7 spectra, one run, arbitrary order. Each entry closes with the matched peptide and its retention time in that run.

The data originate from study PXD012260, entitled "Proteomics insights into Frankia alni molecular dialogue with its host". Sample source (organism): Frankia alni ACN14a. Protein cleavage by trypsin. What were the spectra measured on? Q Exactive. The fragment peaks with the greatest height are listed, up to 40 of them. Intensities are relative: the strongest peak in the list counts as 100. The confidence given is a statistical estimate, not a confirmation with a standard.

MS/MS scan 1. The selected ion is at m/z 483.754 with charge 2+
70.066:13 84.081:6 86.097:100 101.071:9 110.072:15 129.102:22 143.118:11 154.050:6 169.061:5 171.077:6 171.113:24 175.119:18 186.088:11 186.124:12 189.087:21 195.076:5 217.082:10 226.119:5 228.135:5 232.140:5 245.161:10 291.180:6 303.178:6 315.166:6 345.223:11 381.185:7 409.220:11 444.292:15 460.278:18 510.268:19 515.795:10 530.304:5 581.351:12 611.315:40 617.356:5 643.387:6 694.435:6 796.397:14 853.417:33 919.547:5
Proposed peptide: LGGQTTSFR
Confidence: 99%
Could also be: none
Fragment assignments:
86.097: L/I immonium
611.315: y5
853.417: y8
171.113: b2
189.087: internal TS
510.268: y4
175.119: y1
796.397: y7
186.088: internal GQ
143.118: a2
409.220: y3
101.071: Q immonium
171.077: internal TS-H2O
228.135: b3
Probable co-eluting peptide: SEGKEPQLHVIGR [z=3] - b2 217.082, y2 232.140, y3 345.223, y4 444.292, y5 581.351, y6 694.435, y8 919.547
Eluted at 22.0 min

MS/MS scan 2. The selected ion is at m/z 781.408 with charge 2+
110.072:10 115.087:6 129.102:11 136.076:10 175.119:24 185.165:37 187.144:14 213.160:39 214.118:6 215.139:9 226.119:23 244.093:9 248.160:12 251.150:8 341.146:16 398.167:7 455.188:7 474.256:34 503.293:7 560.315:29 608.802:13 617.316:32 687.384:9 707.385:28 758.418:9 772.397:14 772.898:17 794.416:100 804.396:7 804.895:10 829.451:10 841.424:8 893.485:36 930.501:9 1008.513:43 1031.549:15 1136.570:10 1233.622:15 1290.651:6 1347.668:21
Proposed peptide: ITGGPQDVSFGSQIR
Confidence: 90%
Could also be: none
Fragment assignments:
794.416: y7
1008.513: y9
893.485: y8
617.316: y11 2+
560.315: y5
707.385: y6
175.119: y1
226.119: internal PQ
1347.668: y13
772.898: prec-H2O 2+ M+1
341.146: internal PQD
1233.622: y11
187.144: a2
772.397: prec-H2O 2+
608.802: y11-NH3 2+
1136.570: y10
244.093: internal QD
215.139: b2
503.293: y4
398.167: internal GPQD
1290.651: y12
Eluted at 40.6 min

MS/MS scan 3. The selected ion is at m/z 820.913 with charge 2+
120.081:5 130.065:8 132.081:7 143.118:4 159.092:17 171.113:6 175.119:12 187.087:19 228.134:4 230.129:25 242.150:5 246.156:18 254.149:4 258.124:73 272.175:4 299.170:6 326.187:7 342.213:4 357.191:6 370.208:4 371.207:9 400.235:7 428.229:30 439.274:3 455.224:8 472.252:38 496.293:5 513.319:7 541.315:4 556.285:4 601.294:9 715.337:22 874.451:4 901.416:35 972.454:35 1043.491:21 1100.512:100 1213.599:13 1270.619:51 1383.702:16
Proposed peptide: AWLGIGAAWNEPEAR
Confidence: 99%
Could also be: none
Fragment assignments:
1100.512: y10
258.124: b2
1270.619: y12
472.252: y4
901.416: y7
972.454: y8
428.229: b4
230.129: a2
715.337: y6
1043.491: y9
246.156: y2
159.092: W immonium
1383.702: y13
1213.599: y11
175.119: y1
601.294: y5
371.207: b3
455.224: y4-NH3
400.235: a4
513.319: a5
357.191: y3-H2O
171.113: internal LG
299.170: internal GIGA
242.150: internal IGA
143.118: internal LG-CO
541.315: b5
228.134: internal GIG
Eluted at 55.1 min

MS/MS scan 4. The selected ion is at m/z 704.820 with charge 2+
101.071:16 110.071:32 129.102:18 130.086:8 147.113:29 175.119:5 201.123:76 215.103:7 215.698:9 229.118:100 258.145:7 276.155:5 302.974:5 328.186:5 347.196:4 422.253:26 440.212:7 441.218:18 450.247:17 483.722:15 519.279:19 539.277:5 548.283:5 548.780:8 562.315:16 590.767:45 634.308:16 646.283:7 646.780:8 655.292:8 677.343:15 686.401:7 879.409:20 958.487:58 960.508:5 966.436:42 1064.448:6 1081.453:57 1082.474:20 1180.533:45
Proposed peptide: VEVDSSDDRMQK
Confidence: 99%
Could also be: none
Fragment assignments:
229.118: b2
201.123: a2
1081.453: y9
590.767: y10 2+
1180.533: y10
966.436: y8
147.113: y1
879.409: y7
129.102: y1-H2O
562.315: y4
101.071: Q immonium
677.343: y5
483.722: y8 2+
130.086: y1-NH3
646.780: y11-NH3 2+
655.292: y11 2+
215.103: internal VD
646.283: y11-H2O 2+
258.145: y2-NH3
1064.448: y9-NH3
328.186: b3
Eluted at 15.3 min

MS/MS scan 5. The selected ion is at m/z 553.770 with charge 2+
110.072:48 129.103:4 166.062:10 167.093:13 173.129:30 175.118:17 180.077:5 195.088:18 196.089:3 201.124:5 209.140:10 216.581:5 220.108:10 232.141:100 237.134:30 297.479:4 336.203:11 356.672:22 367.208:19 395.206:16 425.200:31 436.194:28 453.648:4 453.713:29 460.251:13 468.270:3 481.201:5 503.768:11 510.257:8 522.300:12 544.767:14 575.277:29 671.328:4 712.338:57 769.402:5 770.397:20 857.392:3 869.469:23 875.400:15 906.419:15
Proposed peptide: SLGHHDLDGR
Confidence: 99%
Could also be: none
Fragment assignments:
232.141: y2
712.338: y6
110.072: H immonium
425.200: y7 2+
173.129: a2
453.713: y8 2+
575.277: y5
356.672: y6 2+
367.208: a4
195.088: internal GH
175.118: y1
395.206: b4
906.419: y8
875.400: b8
544.767: prec-H2O 2+
460.251: y4
167.093: internal GH-CO
510.257: y9 2+
201.124: b2
481.201: internal HDLD
857.392: b8-H2O
Eluted at 10.7 min

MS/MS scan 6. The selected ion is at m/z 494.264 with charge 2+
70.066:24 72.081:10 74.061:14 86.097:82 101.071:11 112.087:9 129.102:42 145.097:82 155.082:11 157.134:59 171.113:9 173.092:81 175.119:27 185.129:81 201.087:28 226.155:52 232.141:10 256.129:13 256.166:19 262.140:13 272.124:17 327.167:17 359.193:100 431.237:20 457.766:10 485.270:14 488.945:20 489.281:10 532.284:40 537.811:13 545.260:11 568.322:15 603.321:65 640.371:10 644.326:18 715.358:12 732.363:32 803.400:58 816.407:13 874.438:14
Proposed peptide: LAAEATAQGR
Confidence: 99%
Could also be: none
Fragment assignments:
86.097: L/I immonium
185.129: b2
603.321: y6
157.134: a2
803.400: y8
532.284: y5
732.363: y7
201.087: internal AE
175.119: y1
431.237: y4
256.166: b3
272.124: internal AAE
874.438: y9
74.061: T immonium
101.071: Q immonium
232.141: y2
112.087: R-NH3 immonium
Probable co-eluting peptide: TATAVADPKD [z=2] - b2 173.092, y2 262.140, y3 359.193, y5 545.260, y6 644.326, y7 715.358, y8 816.407
Eluted at 13.6 min

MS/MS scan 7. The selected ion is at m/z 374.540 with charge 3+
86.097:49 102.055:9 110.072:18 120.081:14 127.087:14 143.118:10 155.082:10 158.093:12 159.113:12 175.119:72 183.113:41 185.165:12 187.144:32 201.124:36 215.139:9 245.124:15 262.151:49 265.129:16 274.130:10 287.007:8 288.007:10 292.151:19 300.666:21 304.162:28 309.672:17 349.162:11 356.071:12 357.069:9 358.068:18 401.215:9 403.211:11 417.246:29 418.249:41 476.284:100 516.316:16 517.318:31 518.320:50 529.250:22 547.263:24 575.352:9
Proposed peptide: GPHGPTVTLSR
Confidence: 99%
Could also be: none
Fragment assignments:
476.284: y4
175.119: y1
262.151: y2
86.097: L/I immonium
183.113: internal TV-H2O
201.124: internal TV
187.144: internal TL-CO
547.263: b6
529.250: b6-H2O
110.072: H immonium
265.129: b6-H2O 2+
245.124: y2-NH3
127.087: a2
158.093: y1-NH3
349.162: b4
155.082: b2
575.352: y5
215.139: internal TL
Eluted at 20.5 min